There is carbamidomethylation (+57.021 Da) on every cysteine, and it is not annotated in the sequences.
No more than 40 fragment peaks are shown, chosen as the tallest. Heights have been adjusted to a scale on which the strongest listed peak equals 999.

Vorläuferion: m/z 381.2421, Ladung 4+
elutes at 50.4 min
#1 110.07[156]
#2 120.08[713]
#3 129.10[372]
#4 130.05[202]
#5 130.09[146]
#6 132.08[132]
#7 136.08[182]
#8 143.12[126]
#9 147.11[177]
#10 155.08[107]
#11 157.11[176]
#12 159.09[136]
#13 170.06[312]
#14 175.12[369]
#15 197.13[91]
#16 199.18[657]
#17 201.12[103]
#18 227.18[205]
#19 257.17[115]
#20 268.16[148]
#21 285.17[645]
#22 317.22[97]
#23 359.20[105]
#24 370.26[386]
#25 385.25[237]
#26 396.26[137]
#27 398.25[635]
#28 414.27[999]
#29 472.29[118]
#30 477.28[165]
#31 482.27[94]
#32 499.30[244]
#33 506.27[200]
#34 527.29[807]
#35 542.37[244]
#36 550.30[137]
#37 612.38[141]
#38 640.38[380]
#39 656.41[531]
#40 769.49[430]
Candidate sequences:
#1 RQLELLLNKPGLK (prob. 0.50)
#2 RQLELILNKPGLK (prob. 0.50)
Observed mass: 1520.939 Da
What each peak is under the best match: y1-H2O 129.10, y1-NH3 130.09, y1 147.11, PG internal 155.08, LL-CO internal 199.18, LL internal 227.18, y7 3+ 257.17, PGL internal 268.16, b2 285.17, y3 317.22, a3 370.26, y7 2+ 385.25, y4-H2O 396.26, b3 398.25, y4 414.27, a4 499.30, b4 527.29, y5 542.37, a5 612.38, b5 640.38, y6 656.41, y7 769.49

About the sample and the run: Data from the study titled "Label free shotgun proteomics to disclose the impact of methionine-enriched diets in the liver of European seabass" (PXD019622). The sample was taken from Dicentrarchus labrax. Conditions of this sample: material: liver; time: 85 days of feeding. The peptides come from proteins digested with trypsin. Source instrument: Q Exactive.